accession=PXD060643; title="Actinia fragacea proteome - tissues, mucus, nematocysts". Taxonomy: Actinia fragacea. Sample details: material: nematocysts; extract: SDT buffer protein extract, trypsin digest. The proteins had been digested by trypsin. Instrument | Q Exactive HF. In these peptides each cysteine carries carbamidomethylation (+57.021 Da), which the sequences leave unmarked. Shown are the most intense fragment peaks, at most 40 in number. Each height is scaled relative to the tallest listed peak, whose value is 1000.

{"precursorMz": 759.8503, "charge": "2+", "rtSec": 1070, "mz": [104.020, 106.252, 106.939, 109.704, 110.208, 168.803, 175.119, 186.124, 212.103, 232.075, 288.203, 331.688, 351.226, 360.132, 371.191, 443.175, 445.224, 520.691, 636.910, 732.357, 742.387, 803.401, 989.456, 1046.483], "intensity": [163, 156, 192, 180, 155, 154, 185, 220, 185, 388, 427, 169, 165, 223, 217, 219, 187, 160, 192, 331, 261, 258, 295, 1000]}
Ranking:
- ACAGIGADAATNGQGGK (prob. 90%)
Modifications: only the fixed ones
Monoisotopic mass: 1517.6893 Da
Mass error: -2.1 ppm
Matched intensity: 45%
Cleavages seen: 6 of 16
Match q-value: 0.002
Protein match: Uncharacterized protein LOC116300761 (LOC116300761, A0A6P8IFS6)
Observed mass: 1517.686 Da
Stretches of unproven order: A1-C2, A3-G4, A7-D8, A10-K17
Fragment ions:
y2-H2O 186.124
b2 232.075
b4 360.132
y8 732.357
y9 803.401
y11 989.456
y12 1046.483